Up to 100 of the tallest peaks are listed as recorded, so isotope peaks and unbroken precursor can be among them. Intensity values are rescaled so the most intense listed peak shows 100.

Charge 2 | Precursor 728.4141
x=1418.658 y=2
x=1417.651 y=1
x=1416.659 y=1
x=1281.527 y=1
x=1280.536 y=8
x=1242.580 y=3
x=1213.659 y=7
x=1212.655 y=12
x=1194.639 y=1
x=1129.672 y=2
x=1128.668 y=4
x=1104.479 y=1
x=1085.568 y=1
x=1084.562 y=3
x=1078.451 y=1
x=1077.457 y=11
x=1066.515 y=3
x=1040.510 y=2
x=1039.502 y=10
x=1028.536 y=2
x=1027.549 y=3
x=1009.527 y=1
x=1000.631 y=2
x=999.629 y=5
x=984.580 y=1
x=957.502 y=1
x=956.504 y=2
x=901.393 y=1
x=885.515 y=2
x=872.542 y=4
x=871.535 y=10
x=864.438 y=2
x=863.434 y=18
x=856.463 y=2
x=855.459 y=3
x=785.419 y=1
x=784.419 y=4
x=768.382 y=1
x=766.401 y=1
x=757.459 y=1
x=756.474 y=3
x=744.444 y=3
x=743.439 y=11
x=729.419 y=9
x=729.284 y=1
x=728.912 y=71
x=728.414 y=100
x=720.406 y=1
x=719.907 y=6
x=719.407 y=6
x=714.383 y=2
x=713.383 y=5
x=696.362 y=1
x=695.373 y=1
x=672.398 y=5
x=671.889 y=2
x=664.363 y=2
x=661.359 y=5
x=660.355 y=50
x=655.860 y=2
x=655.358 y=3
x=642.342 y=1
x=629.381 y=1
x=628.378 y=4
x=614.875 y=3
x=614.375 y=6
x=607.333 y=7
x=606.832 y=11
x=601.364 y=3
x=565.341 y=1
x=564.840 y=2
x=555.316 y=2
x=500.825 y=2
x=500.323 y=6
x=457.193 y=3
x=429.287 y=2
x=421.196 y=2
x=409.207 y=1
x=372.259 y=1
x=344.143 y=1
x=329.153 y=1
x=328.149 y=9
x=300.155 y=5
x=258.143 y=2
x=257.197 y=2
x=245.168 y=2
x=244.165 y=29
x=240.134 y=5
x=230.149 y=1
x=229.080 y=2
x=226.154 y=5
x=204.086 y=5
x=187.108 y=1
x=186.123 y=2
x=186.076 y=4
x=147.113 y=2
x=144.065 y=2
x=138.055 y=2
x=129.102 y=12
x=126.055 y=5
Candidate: [Acetyl]-ADVEKKAATAGKPK 99%
Modified residues: acetylation on the N-terminus | Monoisotopic mass: 1454.8093 Da | Error: +3.0 ppm | Cleavages seen: 13 of 13 | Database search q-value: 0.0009 | Measured neutral mass: 1454.814 Da | Residues whose order the peaks leave open: none
Matched peaks: 147.11 = y1; 244.17 = y2; 372.26 = y3; 500.32 = y5; 601.36 = y6; 672.40 = y7; 743.44 = y8; 871.54 = y9; 999.63 = y10; 1128.67 = y11; 564.84 = y11++; 614.38 = y12++; 671.89 = y13++; 229.08 = b2; 328.15 = b3; 457.19 = b4; 713.38 = b6; 784.42 = b7; 855.46 = b8; 956.50 = b9; 1027.55 = b10; 1084.56 = b11; 1212.66 = b12; 606.83 = b12++; 655.36 = b13++; 129.10 = y1-H2O; 226.15 = y2-H2O; 695.37 = b6-H2O; 696.36 = b6-NH3; 766.40 = b7-H2O; 1009.53 = b10-H2O; 1194.64 = b12-H2O; 300.16 = a3; 719.41 = precursor-H2O++; 728.41 = precursor++; 186.12 = int(GK); 230.15 = int(EK-CO); 240.13 = int(EK-H2O); 257.20 = int(KK); 258.14 = int(EK); 344.14 = int(DVE); 245.17 = y2 isotope; 329.15 = b3 isotope; 565.34 = y11++ isotope; 607.33 = b12++ isotope; 614.88 = y12++ isotope; 655.86 = b13++ isotope; 714.38 = b6 isotope; 719.91 = precursor-H2O++ isotope; 720.41 = precursor-H2O++ 2nd isotope; 728.91 = precursor++ isotope; 729.42 = precursor++ 2nd isotope; 744.44 = y8 isotope; 785.42 = b7 isotope; 856.46 = b8 isotope; 872.54 = y9 isotope; 957.50 = b9 isotope; 1000.63 = y10 isotope; 1085.57 = b11 isotope; 1129.67 = y11 isotope; 1213.66 = b12 isotope

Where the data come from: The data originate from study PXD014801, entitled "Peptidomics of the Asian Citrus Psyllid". Taxon: Diaphorina citri. Digestion protocol: none (no protease). The spectra were recorded on Orbitrap Fusion Lumos.